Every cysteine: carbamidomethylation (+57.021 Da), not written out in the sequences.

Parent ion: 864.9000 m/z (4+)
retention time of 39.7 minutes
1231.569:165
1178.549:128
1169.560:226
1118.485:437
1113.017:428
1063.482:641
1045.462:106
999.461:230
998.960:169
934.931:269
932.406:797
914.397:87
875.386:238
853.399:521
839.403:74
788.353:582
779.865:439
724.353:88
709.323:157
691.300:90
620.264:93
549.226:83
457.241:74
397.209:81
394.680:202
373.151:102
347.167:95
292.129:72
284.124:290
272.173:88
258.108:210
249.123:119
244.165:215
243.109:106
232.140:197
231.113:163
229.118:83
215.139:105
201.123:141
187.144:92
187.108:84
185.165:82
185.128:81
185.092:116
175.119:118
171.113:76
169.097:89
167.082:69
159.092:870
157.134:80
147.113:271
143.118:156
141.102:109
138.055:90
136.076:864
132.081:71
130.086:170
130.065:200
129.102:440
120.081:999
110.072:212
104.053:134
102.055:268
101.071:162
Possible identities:
  DTDRFSSHVGGTLGQFYQEVLWGSPAASDDGR selected as M+1 (0.90)
Modifications: none | Chemical formula: C150H219N43O52 | Monoisotopic mass: 3454.5814 Da | Explained intensity: 77% | Backbone bonds with an ion: 17 of 31 | Source protein: Inter-alpha-trypsin inhibitor heavy chain H4 (ITIH4, Q14624) | Location: 863-894 | Species: Homo sapiens | Residues the ladder does not order: D1-V9, G10-Q15, S28-D29
Matched peaks: Q immonium at 101.071 | E immonium at 102.055 | H immonium at 110.072 | F immonium at 120.081 | Y immonium at 136.076 | internal PA-CO at 141.102 | internal LG-CO at 143.118 | W immonium at 159.092 | internal SP-H2O at 167.082 | internal PA at 169.097 | internal LG at 171.113 | y1+ at 175.119 | internal SP at 185.092 | internal TL-CO at 187.144 | internal EV-CO at 201.123 | internal TL at 215.139 | internal EV at 229.118 | y2+ at 232.140 | internal QE at 258.108 | internal YQ at 292.129 | y3+ at 347.167 | y8++ at 394.680 | y5+ at 549.226 | y6+ at 620.264 | y7+ at 691.300 | b19+++ at 709.323 | b15++ at 779.865 | y8+ at 788.353 | b16++ at 853.399 | y9+ at 875.386 | y10-H2O+ at 914.397 | y10+ at 932.406 | b17++ at 934.931 | b18++ at 998.960 | b18++ isotope at 999.461 | b9+ at 1045.462 | b19++ at 1063.482 | b20++ at 1113.017 | y11+ at 1118.485 | b21++ at 1169.560 | y12+ at 1231.569

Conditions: Sample: Homo sapiens. Sample conditions: material: blood plasma; clinical group: obesity; extract: undepleted plasma digest. The enzyme used for digestion was trypsin. Fragmentation was done with HCD.